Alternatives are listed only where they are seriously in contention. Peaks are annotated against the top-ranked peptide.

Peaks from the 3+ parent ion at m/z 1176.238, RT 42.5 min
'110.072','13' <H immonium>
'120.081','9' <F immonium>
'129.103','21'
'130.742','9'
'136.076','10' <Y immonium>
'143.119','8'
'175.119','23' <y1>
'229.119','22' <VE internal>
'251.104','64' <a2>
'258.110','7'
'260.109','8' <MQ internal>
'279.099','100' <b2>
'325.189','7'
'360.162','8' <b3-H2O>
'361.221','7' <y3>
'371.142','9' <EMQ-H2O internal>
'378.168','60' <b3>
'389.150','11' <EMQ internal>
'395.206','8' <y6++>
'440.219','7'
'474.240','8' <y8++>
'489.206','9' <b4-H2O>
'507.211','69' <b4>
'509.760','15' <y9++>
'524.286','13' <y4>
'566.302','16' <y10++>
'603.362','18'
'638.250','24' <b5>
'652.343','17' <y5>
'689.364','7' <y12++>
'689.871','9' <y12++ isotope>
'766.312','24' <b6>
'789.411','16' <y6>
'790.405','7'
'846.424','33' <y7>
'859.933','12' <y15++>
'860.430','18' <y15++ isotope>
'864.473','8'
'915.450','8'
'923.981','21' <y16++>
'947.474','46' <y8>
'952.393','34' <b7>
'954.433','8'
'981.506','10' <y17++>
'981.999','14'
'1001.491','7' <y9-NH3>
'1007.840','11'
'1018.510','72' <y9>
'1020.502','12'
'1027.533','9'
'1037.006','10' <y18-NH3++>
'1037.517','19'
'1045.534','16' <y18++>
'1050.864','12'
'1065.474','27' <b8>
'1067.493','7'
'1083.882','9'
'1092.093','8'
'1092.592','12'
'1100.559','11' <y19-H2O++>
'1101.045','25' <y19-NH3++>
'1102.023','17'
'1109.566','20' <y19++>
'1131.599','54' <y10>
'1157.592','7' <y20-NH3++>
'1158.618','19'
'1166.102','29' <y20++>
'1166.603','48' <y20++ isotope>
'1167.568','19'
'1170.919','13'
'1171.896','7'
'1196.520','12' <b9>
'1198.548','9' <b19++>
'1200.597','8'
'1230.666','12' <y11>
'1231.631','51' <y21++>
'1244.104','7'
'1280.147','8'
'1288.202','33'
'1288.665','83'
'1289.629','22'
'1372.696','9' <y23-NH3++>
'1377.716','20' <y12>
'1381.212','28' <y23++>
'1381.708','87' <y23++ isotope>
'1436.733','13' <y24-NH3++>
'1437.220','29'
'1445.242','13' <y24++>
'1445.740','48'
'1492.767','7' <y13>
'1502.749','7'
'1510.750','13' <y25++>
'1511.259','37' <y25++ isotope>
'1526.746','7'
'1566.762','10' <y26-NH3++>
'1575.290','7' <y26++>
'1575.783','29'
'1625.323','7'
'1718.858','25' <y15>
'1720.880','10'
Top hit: DYVEMQWLMLQQDKPEDFVIATGHQYSVR
How sure: confident
Modified residues: none
Elemental formula: C158H236N40O48S2
Calculated monoisotopic mass: 3525.6697 Da
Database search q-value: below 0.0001
Protein match: GDP-mannose 4,6-dehydratase (gmd, Q72EX0)
Residues the ladder does not order: D1-Y2, P15-E16, S27-V28

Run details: Organisms in this study: Nitratidesulfovibrio vulgaris str. Hildenborough and Methanococcus maripaludis S2. Sample conditions: material: whole cells; medium: CCMA medium, anaerobic, 37 °C; time: stationary phase. Proteins were subjected to digestion with trypsin. The measurements used Orbitrap Exploris 480 as the mass spectrometer and HCD for fragmentation.